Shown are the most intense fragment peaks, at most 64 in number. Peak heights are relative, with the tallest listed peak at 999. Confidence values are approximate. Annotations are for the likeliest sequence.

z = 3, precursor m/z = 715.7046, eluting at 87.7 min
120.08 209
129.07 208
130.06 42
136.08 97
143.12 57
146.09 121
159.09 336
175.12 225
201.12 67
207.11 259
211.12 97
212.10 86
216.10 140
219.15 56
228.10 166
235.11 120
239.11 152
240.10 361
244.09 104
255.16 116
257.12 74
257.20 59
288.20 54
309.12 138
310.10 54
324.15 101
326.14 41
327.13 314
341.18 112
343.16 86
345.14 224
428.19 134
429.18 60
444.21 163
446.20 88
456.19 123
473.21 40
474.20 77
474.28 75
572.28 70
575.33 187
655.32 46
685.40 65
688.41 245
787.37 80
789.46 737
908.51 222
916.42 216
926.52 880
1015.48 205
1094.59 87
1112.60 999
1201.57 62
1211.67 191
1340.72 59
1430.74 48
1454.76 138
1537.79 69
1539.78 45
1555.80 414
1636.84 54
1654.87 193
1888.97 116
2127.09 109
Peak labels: y1 (175.12) | y2 (288.20) | y3 (474.28) | y4 (575.33) | y5 (688.41) | y6 (789.46) | y7 (926.52) | y8 (1112.60) | y9 (1211.67) | y10 (1340.72) | y11 (1454.76) | y12 (1555.80) | y13 (1654.87) | y15 (1888.97) | b2 (257.12) | y7-H2O (908.51) | y8-H2O (1094.59) | y12-H2O (1537.79) | b2-H2O (239.11) | b2-NH3 (240.10) | b3-H2O (326.14) | b3-NH3 (327.13) | b4-H2O (473.21) | b4-NH3 (474.20) | b5-H2O (572.28) | b7-H2O (787.37) | b8-H2O (916.42) | b9-H2O (1015.48) | b10-H2O (1201.57) | internal-VT (201.12) | internal-SF-CO (207.11) | internal-QS (216.10) | internal-SF (235.11) | internal-NE (244.09) | internal-WH (324.15) | internal-NEV (343.16) | internal-TNE (345.14) | internal-VTNE (444.21) | immonium W (159.09)
Assignment: QQSFVTNEVWHTLTWLR
ID confidence: 0.99
Modifications: none | Explained intensity: 77% | Bonds covered: 14 of 16 | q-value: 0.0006 | Neutral mass: 2144.092 Da

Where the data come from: The analysed material came from Candidatus Methylomirabilis lanthanidiphila. The digestion used trypsin. Acquisition was done on Q Exactive.